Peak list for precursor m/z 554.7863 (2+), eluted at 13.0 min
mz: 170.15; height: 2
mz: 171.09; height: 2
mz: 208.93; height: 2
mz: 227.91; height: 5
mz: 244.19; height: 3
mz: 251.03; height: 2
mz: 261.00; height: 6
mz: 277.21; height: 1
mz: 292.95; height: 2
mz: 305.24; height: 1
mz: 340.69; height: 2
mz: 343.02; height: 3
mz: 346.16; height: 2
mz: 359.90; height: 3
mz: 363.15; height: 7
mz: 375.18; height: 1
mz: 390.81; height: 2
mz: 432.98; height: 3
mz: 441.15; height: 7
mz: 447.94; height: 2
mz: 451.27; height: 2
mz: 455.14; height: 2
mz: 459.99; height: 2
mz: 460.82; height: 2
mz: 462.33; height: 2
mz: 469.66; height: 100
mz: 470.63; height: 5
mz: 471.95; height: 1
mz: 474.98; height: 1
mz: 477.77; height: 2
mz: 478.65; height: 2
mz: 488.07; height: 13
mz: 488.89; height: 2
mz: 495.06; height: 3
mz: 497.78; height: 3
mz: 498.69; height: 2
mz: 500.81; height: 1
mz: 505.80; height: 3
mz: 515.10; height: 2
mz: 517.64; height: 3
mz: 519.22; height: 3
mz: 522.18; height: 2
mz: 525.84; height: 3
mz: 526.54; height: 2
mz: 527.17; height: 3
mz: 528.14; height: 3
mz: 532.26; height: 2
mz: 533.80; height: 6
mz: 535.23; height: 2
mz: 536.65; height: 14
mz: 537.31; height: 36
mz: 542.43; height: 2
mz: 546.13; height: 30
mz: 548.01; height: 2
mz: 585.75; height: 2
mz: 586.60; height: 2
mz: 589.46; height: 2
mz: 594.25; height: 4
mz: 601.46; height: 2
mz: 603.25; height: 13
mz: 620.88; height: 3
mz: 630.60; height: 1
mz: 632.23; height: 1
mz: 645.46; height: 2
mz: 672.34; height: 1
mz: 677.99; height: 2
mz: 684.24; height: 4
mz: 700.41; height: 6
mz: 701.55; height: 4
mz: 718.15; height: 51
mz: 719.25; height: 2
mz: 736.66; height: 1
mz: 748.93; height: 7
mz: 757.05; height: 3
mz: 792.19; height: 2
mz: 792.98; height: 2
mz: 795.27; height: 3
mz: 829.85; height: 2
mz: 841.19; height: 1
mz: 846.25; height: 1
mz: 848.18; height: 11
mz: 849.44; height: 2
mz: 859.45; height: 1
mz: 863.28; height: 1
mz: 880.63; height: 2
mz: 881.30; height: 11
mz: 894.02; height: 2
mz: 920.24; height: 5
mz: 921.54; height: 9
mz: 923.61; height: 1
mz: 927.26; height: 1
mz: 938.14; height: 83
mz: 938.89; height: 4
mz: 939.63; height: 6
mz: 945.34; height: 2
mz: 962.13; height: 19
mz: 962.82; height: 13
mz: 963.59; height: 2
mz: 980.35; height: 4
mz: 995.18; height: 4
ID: GIGYDDKVNK
Assignment confidence: very high
Modified residues: none
Calculated mass: 1107.5560 Da
Precursor error: +1.8 ppm
Matched intensity: 51%
Protein's organism: Trichococcus patagoniensis
Neutral mass: 1107.558 Da
Order not shown by the fragments: G1-I2, K7-V8
Peak assignments: 261.00 = y2, 488.07 = y4, 603.25 = y5, 718.15 = y6, 881.30 = y7, 938.14 = y8, 469.66 = y8++, 227.91 = b3, 848.18 = b8, 962.13 = b9, 343.02 = y3-NH3, 920.24 = y8-H2O, 488.89 = y4 13C, 719.25 = y6 13C

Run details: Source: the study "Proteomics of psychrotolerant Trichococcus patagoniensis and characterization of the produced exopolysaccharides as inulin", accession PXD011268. The sample was sourced from Trichococcus patagoniensis. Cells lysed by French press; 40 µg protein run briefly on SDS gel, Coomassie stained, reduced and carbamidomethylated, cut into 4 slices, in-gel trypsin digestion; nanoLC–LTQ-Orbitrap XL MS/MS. The sample: strain: DSM 18806T; material: cells; treatment: growth at 30 °C; extract: French press lysate, in-gel tryptic digest; fraction: gel slice a. Digested with trypsin. MS2 fragmentation method: CID. MS2 resolution: low (0.5 m/z tolerance).